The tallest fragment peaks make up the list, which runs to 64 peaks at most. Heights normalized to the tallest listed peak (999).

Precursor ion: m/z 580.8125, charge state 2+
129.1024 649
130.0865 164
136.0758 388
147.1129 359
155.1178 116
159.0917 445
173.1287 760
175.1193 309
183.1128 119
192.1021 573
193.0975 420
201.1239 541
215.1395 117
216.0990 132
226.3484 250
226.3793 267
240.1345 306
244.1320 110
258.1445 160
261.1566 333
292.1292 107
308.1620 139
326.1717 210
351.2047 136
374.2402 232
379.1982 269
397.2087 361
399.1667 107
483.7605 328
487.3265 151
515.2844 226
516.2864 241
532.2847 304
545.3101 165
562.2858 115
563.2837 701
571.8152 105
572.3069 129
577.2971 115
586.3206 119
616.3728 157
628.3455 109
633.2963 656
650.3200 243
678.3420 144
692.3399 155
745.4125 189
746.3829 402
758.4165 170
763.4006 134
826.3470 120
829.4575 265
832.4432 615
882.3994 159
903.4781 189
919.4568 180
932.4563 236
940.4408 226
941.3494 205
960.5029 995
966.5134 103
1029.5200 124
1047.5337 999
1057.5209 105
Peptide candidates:
* LSGASEELLNK | 0.99
Molecular formula: C49H85N13O19
Explained intensity: 43%
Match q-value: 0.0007
Protein: Unconventional myosin-Ib (MYO1B, O43795)
Measured neutral mass: 1159.610 Da
Termini: one end was not made by the enzyme
Order not shown by the fragments: none
Ions assigned: 129.10: y1-H2O | 130.09: y1-NH3 | 147.11: y1 | 173.13: a2 | 183.11: b2-H2O | 201.12: b2 | 216.10: internal-SGA | 240.13: b3-H2O | 244.13: y2-NH3 | 258.14: b3 | 261.16: y2 | 374.24: y3 | 487.33: y4 | 571.82: prec-H2O++ | 572.31: prec-NH3++ | 616.37: y5 | 745.41: y6 | 832.44: y7 | 903.48: y8 | 960.50: y9 | 1029.52: y10-H2O | 1047.53: y10

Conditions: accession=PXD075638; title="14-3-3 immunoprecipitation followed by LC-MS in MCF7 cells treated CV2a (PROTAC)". Organism: Homo sapiens. The proteins had been digested by trypsin. Instrument: Orbitrap Exploris 480; fragmentation: HCD.